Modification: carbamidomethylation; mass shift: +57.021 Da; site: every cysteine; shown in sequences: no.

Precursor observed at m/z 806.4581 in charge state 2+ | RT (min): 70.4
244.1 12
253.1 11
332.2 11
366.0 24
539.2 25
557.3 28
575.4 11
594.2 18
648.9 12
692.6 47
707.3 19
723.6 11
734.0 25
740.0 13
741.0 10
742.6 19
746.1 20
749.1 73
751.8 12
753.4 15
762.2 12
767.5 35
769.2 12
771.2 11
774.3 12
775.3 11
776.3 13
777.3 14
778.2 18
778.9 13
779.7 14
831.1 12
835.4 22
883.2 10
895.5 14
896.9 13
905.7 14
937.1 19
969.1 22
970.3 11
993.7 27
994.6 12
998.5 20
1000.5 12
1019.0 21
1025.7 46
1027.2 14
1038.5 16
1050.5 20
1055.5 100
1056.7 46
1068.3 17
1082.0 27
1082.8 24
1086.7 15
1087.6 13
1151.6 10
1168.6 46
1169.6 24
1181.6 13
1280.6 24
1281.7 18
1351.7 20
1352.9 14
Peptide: DLSKLGYKLYVANK
Conf.: high, 99%
Lower-ranked matches: nothing close
Formula: C75H122N18O21; Error: -1.0 ppm; Share of listed intensity explained: 48%; Backbone bonds with an ion: 12 of 13; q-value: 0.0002; Protein: Carbamoyl phosphate synthase arginine-specific large chain, mitochondrial (arg4, O94313); Position in protein: 1038-1051; Organism: Schizosaccharomyces pombe
Fragment annotation: 1055.5 -> y9 | 749.1 -> y13++ | 692.6 -> y12++ | 1168.6 -> y10 | 1056.7 -> y9 13C | 557.3 -> b5 | 539.2 -> b5-H2O | 1280.6 -> b11 | 1169.6 -> y10 13C | 835.4 -> y7 | 998.5 -> y8 | 1351.7 -> b12 | 707.3 -> y6 | 594.2 -> y5 | 1281.7 -> b11 13C | 1038.5 -> y9-NH3 | 777.3 -> b7 | 1181.6 -> b10 | 244.1 -> y2-NH3 | 648.9 -> y11++ | 1000.5 -> b9-H2O | 332.2 -> y3 | 1151.6 -> y10-NH3

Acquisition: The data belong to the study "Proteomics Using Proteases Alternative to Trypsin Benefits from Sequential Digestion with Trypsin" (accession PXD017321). Sample species: Schizosaccharomyces pombe OY26. Recorded for this sample: strain: oy26; material: whole cell lysate; extract: in-gel digest with AspN. Proteolysis was carried out with Asp-N. Instrument used: LTQ Orbitrap Elite. Fragmentation used: CID. Low-resolution MS/MS; allow 0.5 m/z on fragment masses.